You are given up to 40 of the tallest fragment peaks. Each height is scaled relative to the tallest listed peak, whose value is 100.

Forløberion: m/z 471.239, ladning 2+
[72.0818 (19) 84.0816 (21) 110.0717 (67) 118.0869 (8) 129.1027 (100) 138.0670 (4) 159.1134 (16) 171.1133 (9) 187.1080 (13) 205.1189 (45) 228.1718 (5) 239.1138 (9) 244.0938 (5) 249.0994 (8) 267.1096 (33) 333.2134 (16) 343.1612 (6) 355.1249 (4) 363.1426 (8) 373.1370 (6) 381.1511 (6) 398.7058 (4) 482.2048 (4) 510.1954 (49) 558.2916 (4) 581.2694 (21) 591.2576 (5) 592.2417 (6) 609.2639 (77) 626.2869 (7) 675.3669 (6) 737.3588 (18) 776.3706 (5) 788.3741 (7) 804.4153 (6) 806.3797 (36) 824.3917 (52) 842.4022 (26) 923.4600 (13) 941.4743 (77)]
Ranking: {"HENEVKSV": "confident"}
Modified residues: none
Chemical formula: C39H64N12O15
Monoisotopic mass: 940.4614 Da
Protein's organism: Homo sapiens
Peak annotations:
[72.0818 (19)[imm V] 84.0816 (21)[imm K-NH3] 110.0717 (67)[imm H] 118.0869 (8)[y1+] 129.1027 (100)[?] 138.0670 (4)[?] 159.1134 (16)[?] 171.1133 (9)[?] 187.1080 (13)[y2-H2O+] 205.1189 (45)[y2+] 228.1718 (5)[int VK] 239.1138 (9)[a2+] 244.0938 (5)[int EN] 249.0994 (8)[b2-H2O+] 267.1096 (33)[b2+] 333.2134 (16)[y3+] 343.1612 (6)[int NEV] 355.1249 (4)[int ENE-H2O] 363.1426 (8)[b3-H2O+] 373.1370 (6)[int ENE] 381.1511 (6)[b3+] 398.7058 (4)[?] 482.2048 (4)[?] 510.1954 (49)[b4+] 558.2916 (4)[?] 581.2694 (21)[a5+] 591.2576 (5)[b5-H2O+] 592.2417 (6)[b5-NH3+] 609.2639 (77)[b5+] 626.2869 (7)[?] 675.3669 (6)[y6+] 737.3588 (18)[b6+] 776.3706 (5)[?] 788.3741 (7)[?] 804.4153 (6)[y7+] 806.3797 (36)[b7-H2O+] 824.3917 (52)[b7+] 842.4022 (26)[?] 923.4600 (13)[?] 941.4743 (77)[precursor+]]

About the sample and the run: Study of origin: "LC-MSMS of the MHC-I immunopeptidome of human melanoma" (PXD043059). Sampled organism(s): Homo sapiens. Sample details: extract: MHC class I immunoprecipitated peptides. Which protease was used? None; the peptides were measured undigested. Which instrument? orbitrap.